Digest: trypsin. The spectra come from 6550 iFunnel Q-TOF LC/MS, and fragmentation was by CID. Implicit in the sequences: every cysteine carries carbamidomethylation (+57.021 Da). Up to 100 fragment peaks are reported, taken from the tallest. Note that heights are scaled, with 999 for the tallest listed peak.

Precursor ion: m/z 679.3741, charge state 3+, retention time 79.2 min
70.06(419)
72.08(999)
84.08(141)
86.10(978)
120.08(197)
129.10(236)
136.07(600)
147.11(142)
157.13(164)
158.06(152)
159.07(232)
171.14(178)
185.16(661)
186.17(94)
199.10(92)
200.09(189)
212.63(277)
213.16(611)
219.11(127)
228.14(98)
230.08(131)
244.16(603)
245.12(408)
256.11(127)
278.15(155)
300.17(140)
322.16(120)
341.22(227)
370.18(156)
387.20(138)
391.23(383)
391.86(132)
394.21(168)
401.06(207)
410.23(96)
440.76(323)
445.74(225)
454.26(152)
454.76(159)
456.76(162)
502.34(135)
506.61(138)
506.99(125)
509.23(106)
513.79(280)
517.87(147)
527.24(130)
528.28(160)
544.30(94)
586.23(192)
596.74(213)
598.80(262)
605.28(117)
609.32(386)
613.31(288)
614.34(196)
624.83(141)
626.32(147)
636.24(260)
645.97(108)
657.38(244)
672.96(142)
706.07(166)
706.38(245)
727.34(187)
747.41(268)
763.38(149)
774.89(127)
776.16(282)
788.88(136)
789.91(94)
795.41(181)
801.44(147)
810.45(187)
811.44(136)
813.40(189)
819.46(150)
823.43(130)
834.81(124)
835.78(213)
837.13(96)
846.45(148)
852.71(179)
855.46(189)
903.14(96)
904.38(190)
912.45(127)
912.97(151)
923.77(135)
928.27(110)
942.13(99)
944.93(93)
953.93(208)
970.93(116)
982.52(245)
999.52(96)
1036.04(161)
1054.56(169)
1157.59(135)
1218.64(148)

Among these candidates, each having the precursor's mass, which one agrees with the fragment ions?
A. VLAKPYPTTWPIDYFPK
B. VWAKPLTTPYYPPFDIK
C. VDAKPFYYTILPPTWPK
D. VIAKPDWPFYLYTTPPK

Answer: D, VIAKPDWPFYLYTTPPK. The b and y ion matches total 6 for A, 1 for B, 2 for C and 14 for D.

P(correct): 0.99
Labelled peaks: 70.06 imm. P; 72.08 imm. V; 86.10 imm. L/I; 120.08 imm. F; 129.10 y1-H2O; 136.07 imm. Y; 147.11 y1; 185.16 a2; 212.63 y4-H2O²⁺; 213.16 b2; 244.16 y2; 341.22 y3; 410.23 y7²⁺; 445.74 b8-NH3²⁺; 454.26 b8²⁺; 454.76 b8²⁺ isotope; 609.32 b10²⁺; 706.38 y6; 747.41 b12²⁺; 801.44 y7-H2O; 810.45 b7; 819.46 y7; 912.45 y15²⁺; 982.52 y8; 1054.56 b9